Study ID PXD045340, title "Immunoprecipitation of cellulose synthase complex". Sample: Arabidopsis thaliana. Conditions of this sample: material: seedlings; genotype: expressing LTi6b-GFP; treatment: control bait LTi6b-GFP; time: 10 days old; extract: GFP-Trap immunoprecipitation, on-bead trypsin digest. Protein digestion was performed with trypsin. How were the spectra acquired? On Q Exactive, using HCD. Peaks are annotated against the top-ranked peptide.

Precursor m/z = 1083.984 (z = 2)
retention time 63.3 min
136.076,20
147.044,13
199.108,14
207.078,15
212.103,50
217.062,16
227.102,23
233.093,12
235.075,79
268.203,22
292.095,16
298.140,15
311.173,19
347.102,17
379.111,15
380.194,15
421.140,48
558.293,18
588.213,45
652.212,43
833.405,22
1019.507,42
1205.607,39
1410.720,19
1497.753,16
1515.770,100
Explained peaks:
y15 1515.770
b2 235.075
internal-PN 212.103
b4 421.140
b6-64 588.213
b6 652.212
y10 1019.507
y12 1205.607
y8 833.405
internal-PNV 311.173
y5 558.293
internal-GEC[Carbamidomethyl] 347.102
y15-18 1497.753
b2-18 217.062
b3 292.095
a2 207.078
Possible peptides: {"M[Oxidation]SGEC[Carbamidomethyl]APNVSVSVSTSHTTIS": "90%"}
Modified residues: oxidation on M1 and carbamidomethylation on C5 | Formula: C86H143N25O36S2 | Calculated mass: 2165.9569 Da | Cleavages seen: 8 of 20 | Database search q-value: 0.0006 | Organism: Homo sapiens